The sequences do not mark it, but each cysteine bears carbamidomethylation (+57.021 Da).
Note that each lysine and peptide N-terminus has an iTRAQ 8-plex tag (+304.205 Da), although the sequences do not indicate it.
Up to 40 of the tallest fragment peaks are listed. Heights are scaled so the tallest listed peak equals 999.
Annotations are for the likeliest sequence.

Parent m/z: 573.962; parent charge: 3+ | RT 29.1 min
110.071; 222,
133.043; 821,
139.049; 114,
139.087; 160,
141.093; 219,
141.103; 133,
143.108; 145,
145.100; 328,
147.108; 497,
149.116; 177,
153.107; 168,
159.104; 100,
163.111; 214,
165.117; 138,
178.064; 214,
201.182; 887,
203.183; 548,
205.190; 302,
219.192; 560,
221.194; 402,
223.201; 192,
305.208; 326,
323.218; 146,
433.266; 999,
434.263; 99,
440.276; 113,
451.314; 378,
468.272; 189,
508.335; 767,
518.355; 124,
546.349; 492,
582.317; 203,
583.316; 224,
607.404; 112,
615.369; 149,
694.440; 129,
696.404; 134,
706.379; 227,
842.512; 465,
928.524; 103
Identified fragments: {"133.043": "immonium C(cam)", "305.208": "tag ion", "433.266": "b1", "451.314": "y1", "508.335": "y2", "518.355": "a2", "546.349": "b2", "607.404": "y3", "694.440": "y4", "706.379": "b3"}
Suggested sequence: QLCCCSVGK (prob. 99%)
Explained intensity: 37%; Cleavages seen: 7 of 8; Precursor neutral mass: 1718.864 Da; Order not shown by the fragments: none

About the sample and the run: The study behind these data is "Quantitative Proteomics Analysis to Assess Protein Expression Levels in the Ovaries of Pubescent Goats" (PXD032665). Material from Capra hircus was analysed. The sample: strain: Anhui white goat; material: ovary; itraq mix: prepubertal and pubertal ovaries. The protease used was trypsin. Data were collected on Q Exactive HF.